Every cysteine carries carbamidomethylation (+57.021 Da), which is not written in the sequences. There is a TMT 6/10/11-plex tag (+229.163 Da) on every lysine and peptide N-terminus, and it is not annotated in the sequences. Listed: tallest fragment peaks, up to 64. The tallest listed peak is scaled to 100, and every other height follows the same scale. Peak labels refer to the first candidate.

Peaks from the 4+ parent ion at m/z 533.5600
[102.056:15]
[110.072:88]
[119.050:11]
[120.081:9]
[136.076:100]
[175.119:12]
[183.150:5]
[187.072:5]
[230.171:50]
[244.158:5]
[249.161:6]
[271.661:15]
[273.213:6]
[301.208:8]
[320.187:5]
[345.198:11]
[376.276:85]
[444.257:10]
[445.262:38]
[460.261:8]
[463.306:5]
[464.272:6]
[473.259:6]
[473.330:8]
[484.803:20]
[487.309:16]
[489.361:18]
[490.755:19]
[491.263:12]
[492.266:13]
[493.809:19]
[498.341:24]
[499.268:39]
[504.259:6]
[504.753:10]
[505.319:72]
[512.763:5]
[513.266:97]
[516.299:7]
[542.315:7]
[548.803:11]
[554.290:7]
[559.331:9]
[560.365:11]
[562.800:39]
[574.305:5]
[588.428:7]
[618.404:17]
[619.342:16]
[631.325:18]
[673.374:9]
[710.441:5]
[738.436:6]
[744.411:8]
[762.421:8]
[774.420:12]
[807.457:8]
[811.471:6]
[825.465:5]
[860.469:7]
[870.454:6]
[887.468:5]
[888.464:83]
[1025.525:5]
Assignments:
376.28	y1 +K
505.32	y2 +E
618.40	y3 +I
460.26	b2 +TE
559.33	b3 +V
673.37	b4 +N
774.42	b5 +T
888.46	b6 +N
1025.53	b7 +H
513.27	b7(2+)
562.80	b8(2+) +V
619.34	b9(2+) +L
487.31	y2-18
244.16	y2-18(2+)
870.45	b6-18
504.26	b7-18(2+)
504.75	b7-17(2+)
554.29	b8-17(2+)
860.47	a6
463.31	internal-HVLI
102.06	imm. E
110.07	imm. H
136.08	imm. Y
230.17	intact tag
Putative IDs:
  TEVNTNHVLIYIEK - 99%
Intensity explained: 63%
Backbone bonds with an ion: 11 of 13
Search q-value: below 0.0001
Source protein: Pregnancy zone protein (Pzp, Q61838)
Location: 1427-1440
Species: Mus musculus
Precursor neutral mass: 2130.211 Da
Order taken from the database: T1-E2, I10-Y11

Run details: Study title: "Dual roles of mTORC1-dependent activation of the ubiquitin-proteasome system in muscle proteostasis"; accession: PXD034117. The sample under study is from Mus musculus. Recorded for this sample: material: skeletal muscle. Protein cleavage by trypsin. Tandem mass spectra were obtained on Q Exactive HF.